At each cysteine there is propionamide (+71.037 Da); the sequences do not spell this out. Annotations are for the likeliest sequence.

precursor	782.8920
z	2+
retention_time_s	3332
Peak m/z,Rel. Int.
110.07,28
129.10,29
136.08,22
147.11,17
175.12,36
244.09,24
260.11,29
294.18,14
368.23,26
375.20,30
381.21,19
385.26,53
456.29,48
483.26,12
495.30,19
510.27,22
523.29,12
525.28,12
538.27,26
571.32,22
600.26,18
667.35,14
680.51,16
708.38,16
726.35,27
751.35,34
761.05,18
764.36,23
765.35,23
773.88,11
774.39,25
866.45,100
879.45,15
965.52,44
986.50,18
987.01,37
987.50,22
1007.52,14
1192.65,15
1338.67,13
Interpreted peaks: 175.12 y1 | 751.35 y5 | 110.07 Imm-H | 726.35 y12++ | 774.39 prec-NH3++ | 136.08 Imm-Y | 879.45 y6 | 525.28 y8++ | 773.88 prec-H2O++
What it could be:
* ISAEDGLKHEYFR, probability 90%
Modifications: none | Chemical formula: C70H105N19O22 | Monoisotopic mass: 1563.7682 Da | Error: +0.8 ppm | Share of listed intensity explained: 21% | Bond coverage: 5 of 12 | Precursor neutral mass: 1563.769 Da

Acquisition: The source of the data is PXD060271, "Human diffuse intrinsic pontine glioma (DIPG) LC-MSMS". The sample derives from Homo sapiens. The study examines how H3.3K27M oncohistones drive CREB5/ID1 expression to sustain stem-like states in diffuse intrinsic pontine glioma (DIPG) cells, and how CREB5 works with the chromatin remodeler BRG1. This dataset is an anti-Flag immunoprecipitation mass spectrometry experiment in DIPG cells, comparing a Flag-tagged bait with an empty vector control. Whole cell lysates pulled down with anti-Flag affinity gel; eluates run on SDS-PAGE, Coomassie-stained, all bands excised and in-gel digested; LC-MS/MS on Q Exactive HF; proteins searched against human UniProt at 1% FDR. Protease used: trypsin. Instrument and fragmentation method: Q Exactive HF, HCD.